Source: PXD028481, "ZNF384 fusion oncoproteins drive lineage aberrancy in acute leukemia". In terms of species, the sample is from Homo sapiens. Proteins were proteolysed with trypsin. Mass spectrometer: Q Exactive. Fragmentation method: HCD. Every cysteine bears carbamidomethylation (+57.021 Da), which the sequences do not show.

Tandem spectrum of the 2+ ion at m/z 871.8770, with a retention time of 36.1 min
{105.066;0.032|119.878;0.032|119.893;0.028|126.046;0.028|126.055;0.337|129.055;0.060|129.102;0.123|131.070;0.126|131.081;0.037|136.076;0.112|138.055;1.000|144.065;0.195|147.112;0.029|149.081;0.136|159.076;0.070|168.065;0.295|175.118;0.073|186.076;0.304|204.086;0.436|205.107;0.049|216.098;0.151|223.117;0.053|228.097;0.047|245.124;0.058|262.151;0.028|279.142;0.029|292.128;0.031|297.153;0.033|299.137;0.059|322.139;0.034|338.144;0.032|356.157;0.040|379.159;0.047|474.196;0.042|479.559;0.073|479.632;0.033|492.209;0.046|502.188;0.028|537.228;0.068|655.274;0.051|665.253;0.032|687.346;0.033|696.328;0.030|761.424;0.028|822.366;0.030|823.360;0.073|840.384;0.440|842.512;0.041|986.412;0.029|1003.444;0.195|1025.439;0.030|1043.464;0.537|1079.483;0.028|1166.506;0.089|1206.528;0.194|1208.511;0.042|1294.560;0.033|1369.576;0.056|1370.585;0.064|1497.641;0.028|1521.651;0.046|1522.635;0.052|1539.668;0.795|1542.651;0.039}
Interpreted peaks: 175.118 [y1 +R]; 262.151 [y2 +S]; 840.384 [y8]; 1003.444 [y9 +Y]; 1166.506 [y10 +Y]; 1294.560 [y11 +Q]; 159.076 [b2 +GT]; 537.228 [b5 +SQY]; 245.124 [y2-NH3]; 822.366 [y8-H2O]; 823.360 [y8-NH3]; 986.412 [y9-NH3]; 228.097 [b3-H2O]; 356.157 [b4-H2O]; 131.081 [a2]; 138.055 [oxonium HexNAc fragment]; 144.065 [oxonium HexNAc fragment]; 168.065 [oxonium HexNAc-2H2O]; 186.076 [oxonium HexNAc-H2O]; 204.086 [oxonium HexNAc]; 1539.668 [Y0]; 216.098 [int(SQ)]; 292.128 [int(QY)]; 379.159 [int(SQY)]; 492.209 [int(PSYSG)]; 136.076 [imm. Y]
Likeliest peptide: GTSQYYPSYSGSSR and O-linked sugar of composition HexNAc1 (+203.079 Da), position not fixed by the fragments
Match probability: 0.90
Other contenders: n/a